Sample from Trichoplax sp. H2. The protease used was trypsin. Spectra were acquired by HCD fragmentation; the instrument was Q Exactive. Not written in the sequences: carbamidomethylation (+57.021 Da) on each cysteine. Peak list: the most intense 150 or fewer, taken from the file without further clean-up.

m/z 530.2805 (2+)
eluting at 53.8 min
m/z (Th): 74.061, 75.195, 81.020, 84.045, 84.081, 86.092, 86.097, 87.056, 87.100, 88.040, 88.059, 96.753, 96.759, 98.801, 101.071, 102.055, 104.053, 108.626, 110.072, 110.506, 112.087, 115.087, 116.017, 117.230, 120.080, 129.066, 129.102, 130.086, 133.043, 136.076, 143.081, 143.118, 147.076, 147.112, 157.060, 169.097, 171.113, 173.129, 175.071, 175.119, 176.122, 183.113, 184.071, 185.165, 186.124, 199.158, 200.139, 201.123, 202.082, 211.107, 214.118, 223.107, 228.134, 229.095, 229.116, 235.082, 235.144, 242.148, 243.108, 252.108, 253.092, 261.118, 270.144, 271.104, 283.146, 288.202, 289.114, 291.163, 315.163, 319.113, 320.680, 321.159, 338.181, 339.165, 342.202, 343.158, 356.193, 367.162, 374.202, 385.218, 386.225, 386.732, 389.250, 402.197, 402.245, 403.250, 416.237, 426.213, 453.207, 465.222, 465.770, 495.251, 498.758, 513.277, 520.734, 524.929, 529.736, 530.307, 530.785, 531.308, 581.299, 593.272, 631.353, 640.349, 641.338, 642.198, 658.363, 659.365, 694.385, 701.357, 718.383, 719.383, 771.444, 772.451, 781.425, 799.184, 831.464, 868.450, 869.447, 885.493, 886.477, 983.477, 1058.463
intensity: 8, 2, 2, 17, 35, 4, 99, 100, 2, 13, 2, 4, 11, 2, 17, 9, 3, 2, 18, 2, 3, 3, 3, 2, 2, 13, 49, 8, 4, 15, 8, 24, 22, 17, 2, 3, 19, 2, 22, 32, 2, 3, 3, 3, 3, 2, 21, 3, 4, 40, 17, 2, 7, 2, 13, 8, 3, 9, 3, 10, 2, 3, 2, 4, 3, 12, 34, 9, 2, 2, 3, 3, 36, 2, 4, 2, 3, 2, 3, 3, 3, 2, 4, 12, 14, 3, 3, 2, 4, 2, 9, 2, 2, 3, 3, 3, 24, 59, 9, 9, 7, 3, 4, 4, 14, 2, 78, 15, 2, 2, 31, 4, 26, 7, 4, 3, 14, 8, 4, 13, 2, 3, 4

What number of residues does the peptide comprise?
Residue count: 9.

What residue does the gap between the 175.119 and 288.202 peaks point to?
The match is leucine or isoleucine (L/I): gap 113.083, residue mass 113.084.

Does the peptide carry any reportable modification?
No, there is none to report.

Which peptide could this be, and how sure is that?
  SSNLQQNLR (99%)

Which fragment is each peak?
Imm-Q-17: 84.045
Imm-L/I: 86.097
Imm-N: 87.056
Imm-L/I M+1: 87.100
Imm-N M+1: 88.059
Imm-Q: 101.071
Imm-R-17: 112.087
a2: 147.076
b2-18: 157.060
b2: 175.071
y1: 175.119
y1 M+1: 176.122
a3: 261.118
b3-18: 271.104
y2: 288.202
b3: 289.114
int. SNL: 315.163
int. NLQ: 356.193
a4: 374.202
y3-17: 385.218
b4: 402.197
y3: 402.245
y3 M+1: 403.250
y4-17: 513.277
y5-17: 641.338
y5: 658.363
y5 M+1: 659.365
y6: 771.444
y6 M+1: 772.451
y7: 885.493

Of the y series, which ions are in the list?
y1, y2, y3, y5, y6 and y7.

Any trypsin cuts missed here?
None were missed.

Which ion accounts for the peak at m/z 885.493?
Ion y7 is the peak at m/z 885.493: the last 7 residues (NLQQNLR), charge 1+.

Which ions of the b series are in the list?
b2, b3 and b4.